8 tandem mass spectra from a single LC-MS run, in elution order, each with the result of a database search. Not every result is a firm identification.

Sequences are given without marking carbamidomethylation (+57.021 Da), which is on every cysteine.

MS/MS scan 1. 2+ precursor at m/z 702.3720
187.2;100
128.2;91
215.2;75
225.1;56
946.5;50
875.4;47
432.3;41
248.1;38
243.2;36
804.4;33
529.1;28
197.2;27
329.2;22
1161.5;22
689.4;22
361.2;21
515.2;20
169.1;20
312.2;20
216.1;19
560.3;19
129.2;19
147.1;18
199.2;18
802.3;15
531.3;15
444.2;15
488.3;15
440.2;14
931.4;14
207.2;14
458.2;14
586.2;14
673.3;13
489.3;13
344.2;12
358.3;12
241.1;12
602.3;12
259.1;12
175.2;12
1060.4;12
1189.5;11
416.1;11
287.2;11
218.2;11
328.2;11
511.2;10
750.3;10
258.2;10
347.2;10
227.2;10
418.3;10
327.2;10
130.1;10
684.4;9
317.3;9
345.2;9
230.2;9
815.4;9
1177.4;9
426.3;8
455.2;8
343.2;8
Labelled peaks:
147.1: y1 +K
248.1: y2 +T
361.2: y3 +I
432.3: y4 +A
531.3: y5 +V
602.3: y6 +A
689.4: y7 +S
804.4: y8 +D
875.4: y9 +A
946.5: y10 +A
1161.5: y12 +SQ
243.2: b2 +(+42.01)-LS
458.2: b4 +SQ
529.1: b5 +A
802.3: b8 +ADS
343.2: y3-H2O
344.2: y3-NH3
225.1: b2-H2O
312.2: b3-H2O
440.2: b4-H2O
511.2: b5-H2O
128.2: a1
215.2: a2
First choice: (+42.01)-LSSQAADSAVAITK - fairly confident

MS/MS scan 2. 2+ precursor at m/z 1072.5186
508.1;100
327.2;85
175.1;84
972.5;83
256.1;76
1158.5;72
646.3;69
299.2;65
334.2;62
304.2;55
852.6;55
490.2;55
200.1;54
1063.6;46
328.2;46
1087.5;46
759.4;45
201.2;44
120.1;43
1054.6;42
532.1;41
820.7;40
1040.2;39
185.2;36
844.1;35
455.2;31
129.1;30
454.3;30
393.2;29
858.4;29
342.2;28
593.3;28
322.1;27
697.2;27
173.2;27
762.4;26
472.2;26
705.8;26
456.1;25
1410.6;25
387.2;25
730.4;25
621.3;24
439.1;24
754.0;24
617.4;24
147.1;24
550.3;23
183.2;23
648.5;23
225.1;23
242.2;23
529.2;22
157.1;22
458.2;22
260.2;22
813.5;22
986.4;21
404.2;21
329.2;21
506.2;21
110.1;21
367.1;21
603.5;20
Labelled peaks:
175.1: y1 +R
404.2: y3 +QT
532.1: y4 +Q
646.3: y5 +N
759.4: y6 +I
858.4: y7 +V
972.5: y8 +N
1087.5: y9 +D
1158.5: y10 +A
648.5: y11 2+ +H
1410.6: y12 +N(+0.98)
705.8: y12 2+
762.4: y13 2+ +L
322.1: b3 +SSF
393.2: b4 +A
508.1: b5 +D
621.3: b6 +I
986.4: b9 +LN(+0.98)H
529.2: b10 2+ +A
387.2: y3-NH3
304.2: b3-H2O
490.2: b5-H2O
147.1: a2
593.3: a6
157.1: y1-H2O or b2-H2O
1063.6: precursor-H2O 2+
110.1: H immonium
120.1: F immonium
First choice: SSFADILN(+0.98)HADNVINQQTR - confident

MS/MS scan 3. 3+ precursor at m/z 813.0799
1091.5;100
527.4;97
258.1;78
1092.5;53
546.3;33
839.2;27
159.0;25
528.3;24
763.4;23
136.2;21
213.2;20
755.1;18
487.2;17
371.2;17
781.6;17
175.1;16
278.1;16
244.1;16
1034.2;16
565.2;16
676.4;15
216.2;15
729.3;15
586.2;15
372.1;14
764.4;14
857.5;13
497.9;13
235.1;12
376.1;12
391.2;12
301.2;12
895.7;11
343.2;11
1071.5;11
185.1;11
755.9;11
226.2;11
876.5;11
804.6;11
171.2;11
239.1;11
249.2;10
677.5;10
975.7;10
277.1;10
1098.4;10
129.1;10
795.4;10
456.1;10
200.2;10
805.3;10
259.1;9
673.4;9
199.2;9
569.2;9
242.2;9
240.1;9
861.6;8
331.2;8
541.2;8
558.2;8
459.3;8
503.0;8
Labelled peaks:
175.1: y1 +R
331.2: y3 +GV
527.4: y5 +PV
729.3: y7 +SD
857.5: y8 +Q
497.9: y9 2+ +H
1091.5: y10 +P
546.3: y10 2+
781.6: y14 2+
839.2: y15 2+ +N(+0.98)
895.7: y16 2+ +I
1034.2: y18 2+ +YN
258.1: b3 +TGV
371.2: b4 +L
876.5: b8
343.2: a4
136.2: Y immonium
528.3: y5 iso1
1092.5: y10 iso1
First choice: TGVLYNIN(+0.98)GQWVPHQSDPVGVR - fairly confident

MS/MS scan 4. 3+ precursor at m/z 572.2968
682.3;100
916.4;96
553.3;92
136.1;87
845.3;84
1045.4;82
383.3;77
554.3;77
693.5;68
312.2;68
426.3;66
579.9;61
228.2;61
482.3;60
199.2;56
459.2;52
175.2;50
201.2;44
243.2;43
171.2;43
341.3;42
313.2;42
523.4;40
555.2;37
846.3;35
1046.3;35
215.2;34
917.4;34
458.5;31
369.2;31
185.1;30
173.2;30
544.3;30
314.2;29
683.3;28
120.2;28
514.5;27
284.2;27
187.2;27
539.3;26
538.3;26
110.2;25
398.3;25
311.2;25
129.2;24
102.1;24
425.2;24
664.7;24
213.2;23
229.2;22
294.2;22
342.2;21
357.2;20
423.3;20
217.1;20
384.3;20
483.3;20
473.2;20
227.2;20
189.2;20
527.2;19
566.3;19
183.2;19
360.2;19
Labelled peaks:
175.2: y1 +R
312.2: y2 +H
383.3: y3 +A
482.3: y4 +V
553.3: y5 +A
682.3: y6 +E
845.3: y7 +Y
423.3: y7 2+
916.4: y8 +A
459.2: y8 2+
1045.4: y9 +E
523.4: y9 2+
579.9: y10 2+ +I
664.7: y12 2+ +GL
693.5: y13 2+ +G
217.1: b2 +Q(+0.98)S
294.2: y2-H2O
539.3: b6-H2O
102.1: a1
189.2: a2
566.3: precursor-H2O 3+
110.2: H immonium
136.1: Y immonium
384.3: y3 iso1
483.3: y4 iso1
683.3: y6 iso1
846.3: y7 iso1
917.4: y8 iso1
1046.3: y9 iso1
First choice: Q(+0.98)SLGGLIEAYEAVAHR - fairly confident

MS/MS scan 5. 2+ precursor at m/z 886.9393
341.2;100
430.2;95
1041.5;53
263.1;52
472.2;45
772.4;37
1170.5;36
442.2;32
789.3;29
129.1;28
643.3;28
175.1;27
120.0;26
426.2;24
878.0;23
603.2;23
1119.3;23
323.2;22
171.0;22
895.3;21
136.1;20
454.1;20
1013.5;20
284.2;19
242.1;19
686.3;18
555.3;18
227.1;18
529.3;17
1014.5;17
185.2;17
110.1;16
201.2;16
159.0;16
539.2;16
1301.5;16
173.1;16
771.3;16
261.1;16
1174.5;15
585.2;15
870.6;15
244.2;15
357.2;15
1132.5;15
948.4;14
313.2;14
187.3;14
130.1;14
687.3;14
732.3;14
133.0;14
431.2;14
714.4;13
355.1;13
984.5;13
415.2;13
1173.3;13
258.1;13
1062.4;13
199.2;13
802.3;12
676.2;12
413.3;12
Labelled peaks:
175.1: y1 +R
430.2: y4 +PSA
529.3: y5 +V
643.3: y6 +N
772.4: y7 +E
984.5: y9 +VL
1041.5: y10 +G
1170.5: y11 +E
171.0: b2 +(+42.01)-AG
284.2: b3 +L
341.2: b4 +G
472.2: b5 +M
603.2: b6 +M
732.3: b7 +E
789.3: b8 +G
323.2: b4-H2O
454.1: b5-H2O
585.2: b6-H2O
771.3: b8-H2O
313.2: a4
878.0: precursor-H2O 2+
431.2: y4 iso1
First choice: (+42.01)-AGLGMMEGVLENVPSAR - fairly confident

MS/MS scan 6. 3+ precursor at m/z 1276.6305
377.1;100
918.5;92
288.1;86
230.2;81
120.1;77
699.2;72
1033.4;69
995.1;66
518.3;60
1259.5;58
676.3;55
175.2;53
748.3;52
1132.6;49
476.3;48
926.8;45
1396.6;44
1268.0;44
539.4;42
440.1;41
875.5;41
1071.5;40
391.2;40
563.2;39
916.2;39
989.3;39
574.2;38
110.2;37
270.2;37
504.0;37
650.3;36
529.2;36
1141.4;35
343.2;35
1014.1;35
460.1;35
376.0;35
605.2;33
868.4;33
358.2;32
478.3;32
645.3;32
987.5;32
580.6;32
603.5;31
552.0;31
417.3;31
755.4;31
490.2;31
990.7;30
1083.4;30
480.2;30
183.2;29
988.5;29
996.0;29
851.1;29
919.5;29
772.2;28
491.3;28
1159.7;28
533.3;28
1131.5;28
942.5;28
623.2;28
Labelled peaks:
175.2: y1 +R
288.1: y2 +I
417.3: y3 +E
518.3: y4 +T
748.3: y6 +TE
918.5: y8 +GL
1131.5: y10 +VN
1259.5: y11 +Q
1396.6: y12 +H
995.1: y17 2+
230.2: b2 +ND
377.1: b3 +F
490.2: b4 +L
605.2: b5 +D
676.3: b6 +A
1141.4: b10
1159.7: b21 2+
270.2: y2-H2O
772.2: b7-NH3
110.2: H immonium
120.1: F immonium
919.5: y8 iso1
First choice: NDFLDALNTHINAEGNVHNLDIHQVNGLTETEIR via the M+1 peak - fairly confident

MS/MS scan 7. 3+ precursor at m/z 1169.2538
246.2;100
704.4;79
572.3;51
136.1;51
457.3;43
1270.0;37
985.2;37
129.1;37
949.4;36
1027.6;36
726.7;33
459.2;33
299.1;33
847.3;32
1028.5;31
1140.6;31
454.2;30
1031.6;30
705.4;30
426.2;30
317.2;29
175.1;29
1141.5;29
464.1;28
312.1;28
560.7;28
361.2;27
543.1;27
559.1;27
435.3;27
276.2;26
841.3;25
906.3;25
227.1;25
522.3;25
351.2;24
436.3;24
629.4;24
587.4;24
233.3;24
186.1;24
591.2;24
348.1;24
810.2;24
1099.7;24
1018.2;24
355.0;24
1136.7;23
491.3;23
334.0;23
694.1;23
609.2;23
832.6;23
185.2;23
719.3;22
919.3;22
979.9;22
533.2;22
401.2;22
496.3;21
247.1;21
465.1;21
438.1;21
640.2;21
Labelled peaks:
175.1: y1 +R
246.2: y2 +A
361.2: y3 +D
704.4: y6 +PFV
832.6: y7 +K
1031.6: y9 +QA
906.3: y16 2+
1270.0: y23 2+
185.2: b2 +AL
348.1: b3 +Y
609.2: b5 +CT
847.3: b15 2+
591.2: b5-H2O
949.4: b8-NH3
136.1: Y immonium
705.4: y6 iso1
First choice: ALYCTENNPPFDNGVLNAQLLQQAKPFVDAR via the M+2 peak - leaning; alternatively ALYCTENNPPFDN(+0.98)GVLNAQLLQQAKPFVDAR via the M+1 peak - doubtful

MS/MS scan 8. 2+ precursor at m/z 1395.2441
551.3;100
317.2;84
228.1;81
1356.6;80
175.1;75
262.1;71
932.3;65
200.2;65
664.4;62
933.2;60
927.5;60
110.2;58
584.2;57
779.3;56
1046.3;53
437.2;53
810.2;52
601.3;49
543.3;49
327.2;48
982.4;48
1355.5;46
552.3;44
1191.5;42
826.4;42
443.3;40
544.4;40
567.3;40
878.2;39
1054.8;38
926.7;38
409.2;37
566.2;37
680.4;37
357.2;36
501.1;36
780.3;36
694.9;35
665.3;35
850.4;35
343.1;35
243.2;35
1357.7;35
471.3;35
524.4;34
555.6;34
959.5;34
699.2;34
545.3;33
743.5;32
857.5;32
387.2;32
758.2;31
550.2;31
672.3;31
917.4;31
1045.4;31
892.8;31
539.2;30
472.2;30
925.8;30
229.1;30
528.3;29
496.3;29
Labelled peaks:
175.1: y1 +R
317.2: y3 +AA
543.3: y5 +LL
672.3: y6 +E
743.5: y7 +A
1046.3: y19 2+
228.1: b2 +NI
327.2: b3 +V
471.3: b5 +GS
584.2: b6 +L
826.4: b8 +LE
982.4: b10 +VG
680.4: b7-NH3
200.2: a2
110.2: H immonium
First choice: NIVGSLLEVGAHNQPESWIAELLAAR via the M+2 peak - fairly confident

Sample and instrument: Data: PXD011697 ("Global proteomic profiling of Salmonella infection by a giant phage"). In terms of species, the sample is from Salmonella phage SPN3US. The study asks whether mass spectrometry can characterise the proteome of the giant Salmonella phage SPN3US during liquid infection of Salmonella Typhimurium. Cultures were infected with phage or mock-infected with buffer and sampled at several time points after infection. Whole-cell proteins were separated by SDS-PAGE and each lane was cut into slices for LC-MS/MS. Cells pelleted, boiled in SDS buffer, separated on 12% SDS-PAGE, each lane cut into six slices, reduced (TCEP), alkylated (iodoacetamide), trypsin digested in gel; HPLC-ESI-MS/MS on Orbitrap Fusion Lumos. Experimental condition: material: cells; medium: M9CA medium with glucose. Enzyme used for proteolysis: trypsin. The data come from Orbitrap Fusion Lumos. Fragment tolerance: 0.5 m/z.